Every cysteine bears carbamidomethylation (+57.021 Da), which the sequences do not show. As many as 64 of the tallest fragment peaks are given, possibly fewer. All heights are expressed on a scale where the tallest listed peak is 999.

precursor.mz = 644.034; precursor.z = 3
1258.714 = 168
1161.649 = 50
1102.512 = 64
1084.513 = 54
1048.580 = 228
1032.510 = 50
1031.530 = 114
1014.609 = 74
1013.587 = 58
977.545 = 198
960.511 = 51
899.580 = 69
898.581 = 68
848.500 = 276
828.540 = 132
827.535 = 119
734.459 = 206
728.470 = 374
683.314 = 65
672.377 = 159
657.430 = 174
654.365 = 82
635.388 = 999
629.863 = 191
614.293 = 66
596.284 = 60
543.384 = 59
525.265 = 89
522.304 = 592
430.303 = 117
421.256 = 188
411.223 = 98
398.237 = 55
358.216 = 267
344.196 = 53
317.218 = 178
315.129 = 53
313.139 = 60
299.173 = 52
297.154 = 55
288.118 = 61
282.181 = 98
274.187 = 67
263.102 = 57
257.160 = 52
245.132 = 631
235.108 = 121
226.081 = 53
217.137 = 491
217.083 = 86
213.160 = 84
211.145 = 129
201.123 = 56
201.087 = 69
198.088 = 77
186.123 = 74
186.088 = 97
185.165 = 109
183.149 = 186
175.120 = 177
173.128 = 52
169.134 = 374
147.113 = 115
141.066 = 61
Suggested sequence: LMLVGSAPLAENVLTFVR
Est. probability: 0.99
PTMs: none
Elemental formula: C88H148N22O24S
Calculated monoisotopic mass: 1929.0758 Da
Bonds covered: 12 of 17
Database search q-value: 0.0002
From protein: Long-chain-fatty-acid--CoA ligase (PSYICH_LOCUS9766, A0A9P0D4G9)
Taxon: Psylliodes chrysocephalus
Observed mass: 1929.080 Da
Identified fragments: 175.120 y1 | 183.149 int. PL-CO | 185.165 int. LV-CO | 201.087 int. AE | 211.145 int. PL | 213.160 int. LV | 217.137 a2 | 245.132 b2 | 257.160 y2-NH3 | 274.187 y2 | 282.181 int. APL | 315.129 int. AEN | 358.216 b3 | 411.223 int. PLAE | 421.256 y3 | 522.304 y4 | 525.265 int. PLAEN | 629.863 y11 2+ | 635.388 y5 | 654.365 b7-H2O | 672.377 b7 | 734.459 y6 | 848.500 y7 | 960.511 y8-NH3 | 977.545 y8 | 1048.580 y9 | 1258.714 y11

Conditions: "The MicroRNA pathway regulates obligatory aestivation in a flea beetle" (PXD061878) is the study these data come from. Sample source (organism): Psylliodes chrysocephalus. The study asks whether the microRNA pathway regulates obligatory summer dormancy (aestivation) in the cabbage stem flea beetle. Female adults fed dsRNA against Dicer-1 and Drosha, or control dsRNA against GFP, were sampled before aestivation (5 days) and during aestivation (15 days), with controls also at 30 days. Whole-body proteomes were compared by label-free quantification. Conditions of this sample: material: whole body, adult females (pool of 4). Enzyme: trypsin. Spectra were recorded on Q Exactive using HCD fragmentation.